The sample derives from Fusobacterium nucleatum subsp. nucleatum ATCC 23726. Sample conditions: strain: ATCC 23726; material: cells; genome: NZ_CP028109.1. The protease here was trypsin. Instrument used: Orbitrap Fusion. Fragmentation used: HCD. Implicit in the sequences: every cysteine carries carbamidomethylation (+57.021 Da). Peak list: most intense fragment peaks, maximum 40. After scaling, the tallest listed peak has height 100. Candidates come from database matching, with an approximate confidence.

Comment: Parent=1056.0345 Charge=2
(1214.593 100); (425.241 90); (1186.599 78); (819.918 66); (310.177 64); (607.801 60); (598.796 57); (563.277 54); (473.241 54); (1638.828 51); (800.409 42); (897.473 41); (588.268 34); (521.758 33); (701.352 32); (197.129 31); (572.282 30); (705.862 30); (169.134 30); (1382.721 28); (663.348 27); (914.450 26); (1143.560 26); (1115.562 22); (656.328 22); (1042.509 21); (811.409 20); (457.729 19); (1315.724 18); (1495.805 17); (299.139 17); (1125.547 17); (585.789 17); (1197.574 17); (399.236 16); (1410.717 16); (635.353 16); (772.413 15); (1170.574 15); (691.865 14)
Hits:
- RLETYHNQTAPVLDYYK | 0.99
Modified residues: none; Error: +2.9 ppm; Explained intensity: 92%; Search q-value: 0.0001; Protein: Adenylate kinase (adk, Q8RE31); Position in protein: 169-185; Protein's organism: Fusobacterium nucleatum; Order not shown by the fragments: R1-E3, T4-Y5, Y16-K17
Fragment annotation: 169.13 (int(PV-28)) | 197.13 (int(PV)) | 310.18 (y2) | 399.24 (b3) | 425.24 (int(PVLD)) | 473.24 (y3) | 521.76 (b8^2+) | 563.28 (b9-18^2+) | 572.28 (b9^2+) | 588.27 (y4) | 598.80 (b10-18^2+) | 607.80 (b10^2+) | 635.35 (a5) | 656.33 (b11^2+) | 663.35 (b5) | 701.35 (y5) | 705.86 (b12^2+) | 772.41 (a6) | 800.41 (b6) | 811.41 (b14-17^2+) | 819.92 (b14^2+) | 897.47 (y7) | 914.45 (b7) | 1042.51 (b8) | 1115.56 (a9) | 1125.55 (b9-18) | 1143.56 (b9) | 1186.60 (a10) | 1197.57 (b10-17) | 1214.59 (b10) | 1382.72 (a12) | 1410.72 (b12) | 1638.83 (b14)